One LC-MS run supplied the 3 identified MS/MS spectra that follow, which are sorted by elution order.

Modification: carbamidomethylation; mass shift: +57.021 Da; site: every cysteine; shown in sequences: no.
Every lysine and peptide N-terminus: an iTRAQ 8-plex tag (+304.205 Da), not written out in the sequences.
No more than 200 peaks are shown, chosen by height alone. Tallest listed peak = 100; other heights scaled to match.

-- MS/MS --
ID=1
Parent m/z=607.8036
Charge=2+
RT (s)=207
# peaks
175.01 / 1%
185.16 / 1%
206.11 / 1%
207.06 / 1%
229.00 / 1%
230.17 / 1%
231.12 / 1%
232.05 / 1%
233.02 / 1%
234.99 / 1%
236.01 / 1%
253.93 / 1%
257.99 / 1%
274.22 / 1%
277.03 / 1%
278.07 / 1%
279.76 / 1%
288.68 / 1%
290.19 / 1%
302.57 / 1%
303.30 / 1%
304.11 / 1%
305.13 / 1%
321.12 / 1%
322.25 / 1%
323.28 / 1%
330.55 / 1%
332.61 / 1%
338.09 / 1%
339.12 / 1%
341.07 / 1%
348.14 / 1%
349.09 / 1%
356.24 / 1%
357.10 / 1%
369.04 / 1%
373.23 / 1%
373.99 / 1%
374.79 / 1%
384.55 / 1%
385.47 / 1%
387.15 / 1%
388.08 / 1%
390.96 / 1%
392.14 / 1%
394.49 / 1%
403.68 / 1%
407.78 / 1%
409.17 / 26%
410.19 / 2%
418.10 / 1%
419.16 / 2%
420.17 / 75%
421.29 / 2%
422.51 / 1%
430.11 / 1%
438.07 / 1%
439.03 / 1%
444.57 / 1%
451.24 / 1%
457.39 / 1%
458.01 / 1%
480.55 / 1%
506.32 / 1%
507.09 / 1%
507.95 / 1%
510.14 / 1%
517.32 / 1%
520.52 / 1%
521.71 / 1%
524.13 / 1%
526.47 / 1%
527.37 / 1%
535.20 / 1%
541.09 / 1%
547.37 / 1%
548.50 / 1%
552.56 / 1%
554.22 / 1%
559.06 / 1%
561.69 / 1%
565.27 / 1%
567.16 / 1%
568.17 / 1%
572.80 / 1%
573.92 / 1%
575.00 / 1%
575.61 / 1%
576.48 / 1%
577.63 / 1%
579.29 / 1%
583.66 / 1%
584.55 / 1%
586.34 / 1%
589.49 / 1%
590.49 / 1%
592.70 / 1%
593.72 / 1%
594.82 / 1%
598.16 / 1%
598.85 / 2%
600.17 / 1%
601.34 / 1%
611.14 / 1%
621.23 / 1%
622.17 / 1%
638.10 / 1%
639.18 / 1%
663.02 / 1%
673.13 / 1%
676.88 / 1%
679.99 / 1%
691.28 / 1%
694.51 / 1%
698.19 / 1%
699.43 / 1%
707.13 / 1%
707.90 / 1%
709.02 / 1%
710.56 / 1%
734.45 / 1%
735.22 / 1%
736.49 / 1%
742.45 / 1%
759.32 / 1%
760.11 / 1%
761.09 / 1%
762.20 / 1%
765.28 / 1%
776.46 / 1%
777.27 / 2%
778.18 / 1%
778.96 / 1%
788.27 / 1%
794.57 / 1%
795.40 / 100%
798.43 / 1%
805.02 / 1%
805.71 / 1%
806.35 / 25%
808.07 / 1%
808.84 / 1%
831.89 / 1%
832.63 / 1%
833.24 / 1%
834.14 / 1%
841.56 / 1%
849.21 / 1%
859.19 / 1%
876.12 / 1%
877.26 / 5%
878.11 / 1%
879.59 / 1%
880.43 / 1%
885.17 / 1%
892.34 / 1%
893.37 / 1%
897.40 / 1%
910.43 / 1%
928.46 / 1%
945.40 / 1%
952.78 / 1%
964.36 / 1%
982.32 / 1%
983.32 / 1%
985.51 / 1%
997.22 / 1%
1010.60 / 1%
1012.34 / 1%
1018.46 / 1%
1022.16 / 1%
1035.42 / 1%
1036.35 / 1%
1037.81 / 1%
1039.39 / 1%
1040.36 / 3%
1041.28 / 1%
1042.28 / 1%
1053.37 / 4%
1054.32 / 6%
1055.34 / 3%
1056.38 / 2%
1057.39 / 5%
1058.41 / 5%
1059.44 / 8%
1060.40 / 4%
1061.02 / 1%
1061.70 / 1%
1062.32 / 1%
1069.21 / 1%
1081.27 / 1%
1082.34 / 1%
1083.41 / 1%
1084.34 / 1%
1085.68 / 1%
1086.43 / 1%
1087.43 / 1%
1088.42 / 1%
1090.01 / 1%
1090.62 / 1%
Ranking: {"DPSSDAYR": 0.99}
Molecular formula: C44[13C]7H79N14[15N]O19 | Error: +3.7 ppm | Precursor neutral mass: 1213.593 Da
Fragment annotation:
409.17 → y3
410.19 → y3 isotope
420.17 → b1
421.29 → b1 isotope
598.85 → prec-H2O++
795.40 → y7
806.35 → b5
877.26 → b6
878.11 → b6 isotope
1040.36 → b7
1041.28 → b7 isotope

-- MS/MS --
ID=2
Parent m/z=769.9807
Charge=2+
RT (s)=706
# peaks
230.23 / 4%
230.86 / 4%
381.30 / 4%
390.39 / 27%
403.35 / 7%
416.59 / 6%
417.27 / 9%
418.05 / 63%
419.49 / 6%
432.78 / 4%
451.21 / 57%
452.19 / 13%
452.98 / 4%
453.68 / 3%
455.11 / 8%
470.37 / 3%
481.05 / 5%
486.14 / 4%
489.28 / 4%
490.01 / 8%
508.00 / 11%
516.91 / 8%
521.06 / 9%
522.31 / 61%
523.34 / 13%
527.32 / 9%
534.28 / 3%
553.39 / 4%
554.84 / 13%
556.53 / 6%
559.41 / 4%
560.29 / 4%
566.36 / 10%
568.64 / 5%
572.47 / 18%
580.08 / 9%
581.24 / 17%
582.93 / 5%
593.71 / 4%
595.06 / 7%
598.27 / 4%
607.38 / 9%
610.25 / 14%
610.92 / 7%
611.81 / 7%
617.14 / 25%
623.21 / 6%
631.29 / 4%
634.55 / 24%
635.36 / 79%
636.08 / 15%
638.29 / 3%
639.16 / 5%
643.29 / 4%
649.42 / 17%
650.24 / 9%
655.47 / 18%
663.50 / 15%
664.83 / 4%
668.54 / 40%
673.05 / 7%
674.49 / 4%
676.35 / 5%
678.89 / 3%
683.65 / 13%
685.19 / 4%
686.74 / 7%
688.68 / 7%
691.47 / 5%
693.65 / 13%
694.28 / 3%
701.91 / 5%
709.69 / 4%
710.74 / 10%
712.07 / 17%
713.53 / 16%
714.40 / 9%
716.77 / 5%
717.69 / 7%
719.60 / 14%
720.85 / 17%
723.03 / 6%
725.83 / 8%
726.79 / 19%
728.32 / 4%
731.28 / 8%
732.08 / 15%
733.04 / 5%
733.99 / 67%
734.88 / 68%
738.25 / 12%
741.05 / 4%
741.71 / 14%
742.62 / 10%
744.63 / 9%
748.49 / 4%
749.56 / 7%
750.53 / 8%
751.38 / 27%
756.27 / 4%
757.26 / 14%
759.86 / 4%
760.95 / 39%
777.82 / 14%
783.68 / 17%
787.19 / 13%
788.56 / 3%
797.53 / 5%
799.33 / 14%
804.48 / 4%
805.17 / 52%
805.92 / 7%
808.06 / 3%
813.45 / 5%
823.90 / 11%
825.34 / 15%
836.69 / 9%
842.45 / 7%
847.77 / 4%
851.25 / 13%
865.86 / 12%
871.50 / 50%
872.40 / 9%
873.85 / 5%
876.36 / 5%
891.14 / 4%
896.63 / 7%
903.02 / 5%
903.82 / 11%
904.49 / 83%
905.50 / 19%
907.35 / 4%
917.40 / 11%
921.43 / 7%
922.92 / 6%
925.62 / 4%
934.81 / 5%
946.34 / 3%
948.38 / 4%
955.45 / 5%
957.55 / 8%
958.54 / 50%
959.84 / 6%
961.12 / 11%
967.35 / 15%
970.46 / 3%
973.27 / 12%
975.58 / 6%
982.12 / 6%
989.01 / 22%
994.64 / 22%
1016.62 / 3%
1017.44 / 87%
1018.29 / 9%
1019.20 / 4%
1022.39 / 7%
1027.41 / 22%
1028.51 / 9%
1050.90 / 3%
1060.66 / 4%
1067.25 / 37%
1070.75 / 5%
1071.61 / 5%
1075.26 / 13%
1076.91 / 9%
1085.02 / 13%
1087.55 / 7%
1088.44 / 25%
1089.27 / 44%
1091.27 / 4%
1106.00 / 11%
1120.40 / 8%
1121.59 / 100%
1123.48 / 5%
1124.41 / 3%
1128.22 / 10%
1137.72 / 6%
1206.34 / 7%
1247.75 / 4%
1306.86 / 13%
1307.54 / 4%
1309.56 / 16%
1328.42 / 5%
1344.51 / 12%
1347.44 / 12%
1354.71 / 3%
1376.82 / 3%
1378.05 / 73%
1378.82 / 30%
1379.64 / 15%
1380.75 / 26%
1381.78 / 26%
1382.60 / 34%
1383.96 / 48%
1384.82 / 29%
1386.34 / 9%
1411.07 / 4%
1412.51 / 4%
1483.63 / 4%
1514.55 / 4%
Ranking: {"IYSHVIAK": 0.99}
Molecular formula: C58[13C]14H119N17[15N]2O17 | Error: +1.7 ppm | Precursor neutral mass: 1537.947 Da
Fragment annotation:
451.21 → y1
452.19 → y1 isotope
522.31 → y2
523.34 → y2 isotope
553.39 → a2
581.24 → b2
635.36 → y3
760.95 → prec-H2O++
871.50 → y5
872.40 → y5 isotope
904.49 → b5
905.50 → b5 isotope
958.54 → y6
1017.44 → b6
1018.29 → b6 isotope
1121.59 → y7

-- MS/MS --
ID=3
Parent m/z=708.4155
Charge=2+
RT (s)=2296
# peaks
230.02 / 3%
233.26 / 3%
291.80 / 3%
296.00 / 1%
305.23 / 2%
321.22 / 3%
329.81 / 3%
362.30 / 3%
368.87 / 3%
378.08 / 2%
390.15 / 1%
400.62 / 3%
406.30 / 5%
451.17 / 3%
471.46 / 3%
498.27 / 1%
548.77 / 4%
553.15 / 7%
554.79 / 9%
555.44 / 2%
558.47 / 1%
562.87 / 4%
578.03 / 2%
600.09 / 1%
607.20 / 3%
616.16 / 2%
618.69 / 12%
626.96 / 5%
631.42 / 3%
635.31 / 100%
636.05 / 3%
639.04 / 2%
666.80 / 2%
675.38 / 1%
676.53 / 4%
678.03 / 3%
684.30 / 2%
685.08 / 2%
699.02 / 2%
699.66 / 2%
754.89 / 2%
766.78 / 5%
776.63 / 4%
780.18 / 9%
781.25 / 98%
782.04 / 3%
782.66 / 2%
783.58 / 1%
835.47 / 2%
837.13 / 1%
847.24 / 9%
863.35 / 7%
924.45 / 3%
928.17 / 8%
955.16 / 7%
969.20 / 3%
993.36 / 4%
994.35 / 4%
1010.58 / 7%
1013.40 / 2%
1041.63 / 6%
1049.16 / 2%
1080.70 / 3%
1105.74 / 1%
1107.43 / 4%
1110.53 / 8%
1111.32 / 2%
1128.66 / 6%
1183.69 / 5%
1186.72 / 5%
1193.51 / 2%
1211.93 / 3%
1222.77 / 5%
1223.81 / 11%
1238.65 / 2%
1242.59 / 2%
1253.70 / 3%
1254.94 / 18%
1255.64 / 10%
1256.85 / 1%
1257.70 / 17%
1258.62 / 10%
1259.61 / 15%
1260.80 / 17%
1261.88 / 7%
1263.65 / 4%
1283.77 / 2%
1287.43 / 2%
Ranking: {"TFIDFLSIR": 0.99}
Molecular formula: C60[13C]7H106N15[15N]O17 | Error: +2.6 ppm | Precursor neutral mass: 1414.816 Da
Fragment annotation:
378.08 → a1
406.30 → b1
553.15 → b2
635.31 → y5
781.25 → b4
863.35 → y7
993.36 → y8-NH3
1010.58 → y8
1041.63 → b6
1110.53 → b7-H2O
1128.66 → b7
1223.81 → b8-H2O

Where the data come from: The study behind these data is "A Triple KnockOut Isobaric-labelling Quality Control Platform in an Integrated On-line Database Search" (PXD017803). The sample under study is from Saccharomyces cerevisiae. The study presents a quality control platform for isobaric-tag (TMTpro) quantification built on a Triple Knock-Out yeast digest standard, in which knockout channels reveal ratio compression from ion interference. Labelled standard digests are acquired with different acquisition methods to compare interference and instrument performance. The protease used was trypsin. Note that fragmentation was by CID. Fragment m/z values are accurate only to about 0.5.